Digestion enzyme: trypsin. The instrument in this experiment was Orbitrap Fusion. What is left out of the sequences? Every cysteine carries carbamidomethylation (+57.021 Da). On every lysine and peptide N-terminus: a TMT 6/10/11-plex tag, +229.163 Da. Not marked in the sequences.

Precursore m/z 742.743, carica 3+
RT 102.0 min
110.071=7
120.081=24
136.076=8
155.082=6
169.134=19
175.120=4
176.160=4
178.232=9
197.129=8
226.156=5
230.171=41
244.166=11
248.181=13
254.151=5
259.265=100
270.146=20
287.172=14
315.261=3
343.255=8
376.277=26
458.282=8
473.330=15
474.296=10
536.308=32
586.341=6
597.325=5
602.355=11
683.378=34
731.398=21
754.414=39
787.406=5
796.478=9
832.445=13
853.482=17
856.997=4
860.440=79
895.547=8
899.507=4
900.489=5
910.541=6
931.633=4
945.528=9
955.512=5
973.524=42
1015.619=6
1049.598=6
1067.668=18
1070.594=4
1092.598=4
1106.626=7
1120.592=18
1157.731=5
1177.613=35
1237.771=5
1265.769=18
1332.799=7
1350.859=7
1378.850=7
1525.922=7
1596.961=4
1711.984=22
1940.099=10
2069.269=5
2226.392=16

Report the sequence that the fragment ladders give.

Neutral precursor mass: 2225.207 Da, from m/z 742.743 at charge 3+.

In the y series, reading runs from the C-terminus and begins at water plus a proton (19.018):
y1 376.277: +357.259 = K(+229.16)
y2 536.308: +160.031 = C(+57.02)
y3 683.378: +147.070 = F
y4 754.414: +71.036 = A
y5 853.482: +99.068 = V
y7 1049.598: +196.116 = maybe P + V; order not shown
y8 1106.626: +57.028 = G
Beyond the last y ion, up to the whole peptide (MH+): 1119.59 = a gap that this step does not resolve

b series, reading in from the N-terminus, initial value a proton (1.007):
b1 343.255: +342.248 = L/I with the terminal +229.16
b2 474.296: +131.041 = M
b3 602.355: +128.059 = Q
b4 731.398: +129.043 = E
b5 860.440: +129.042 = E
b6 973.524: +113.084 = L/I
b7 1120.592: +147.068 = F
b8 1177.613: +57.021 = G

These singly charged ions give only part of the sequence: LMQEELFG[gap 196.116]VAFCK. Each L may be isoleucine.

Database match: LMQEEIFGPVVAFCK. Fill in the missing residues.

196.116 Da is PV, whose residues add up to 196.121.
Its calculated mass is 2225.199 Da, and the precursor gives 2225.207.

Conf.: near certain
Assigned peaks: {"120.081": "imm(F)", "155.082": "internal-GP", "169.134": "internal-PV-CO", "197.129": "internal-PV", "230.171": "tag ion", "254.151": "internal-GPV", "315.261": "a1", "343.255": "b1", "376.277": "y1", "474.296": "b2", "536.308": "y2", "602.355": "b3", "683.378": "y3", "731.398": "b4", "754.414": "y4", "832.445": "a5", "853.482": "y5", "860.440": "b5", "945.528": "a6", "955.512": "b6-H2O", "973.524": "b6", "1049.598": "y7", "1092.598": "a7", "1106.626": "y8", "1120.592": "b7", "1177.613": "b8"}